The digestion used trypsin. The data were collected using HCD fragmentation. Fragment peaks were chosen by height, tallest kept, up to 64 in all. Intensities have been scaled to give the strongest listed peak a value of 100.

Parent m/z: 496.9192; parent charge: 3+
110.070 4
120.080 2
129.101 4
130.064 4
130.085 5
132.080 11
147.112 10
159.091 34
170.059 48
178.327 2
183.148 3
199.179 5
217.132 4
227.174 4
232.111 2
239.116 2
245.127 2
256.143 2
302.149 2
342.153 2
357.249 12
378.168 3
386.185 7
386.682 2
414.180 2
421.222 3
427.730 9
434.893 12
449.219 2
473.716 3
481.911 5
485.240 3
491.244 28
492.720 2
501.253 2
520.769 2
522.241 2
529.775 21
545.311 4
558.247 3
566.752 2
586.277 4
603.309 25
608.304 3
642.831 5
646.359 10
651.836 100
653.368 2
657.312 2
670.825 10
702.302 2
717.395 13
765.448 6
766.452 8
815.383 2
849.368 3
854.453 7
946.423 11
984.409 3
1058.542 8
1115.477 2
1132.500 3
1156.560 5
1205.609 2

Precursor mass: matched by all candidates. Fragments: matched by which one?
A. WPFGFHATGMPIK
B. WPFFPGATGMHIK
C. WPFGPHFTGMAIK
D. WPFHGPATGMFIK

A, peptide WPFGFHATGMPIK. The b and y ions that match come to 15 for A, 6 for B, 6 for C and 6 for D.

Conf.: firm
Fragment annotation:
110.07	imm. H
120.08	imm. F
129.10	y(1)-H2O
130.09	y(1)-NH3
147.11	y(1)
159.09	imm. W
217.13	int. PF-CO
245.13	int. PF
256.14	a(2)
302.15	int. PFG
342.15	int. GFH
357.25	y(3)
386.68	b(6)^2
427.73	y(8)^2
434.89	y(12)^3
449.22	int. PFGF
491.24	precursor-NH3^3
520.77	y(10)-H2O^2
529.78	y(10)^2
545.31	y(5)
566.75	b(10)^2
586.28	int. PFGFH
603.31	y(11)^2
642.83	y(12)-H2O^2
646.36	y(6)
651.84	y(12)^2
657.31	int. PFGFHA
717.40	y(7)
854.45	y(8)
1058.54	y(10)
1132.50	b(10)
1205.61	y(11)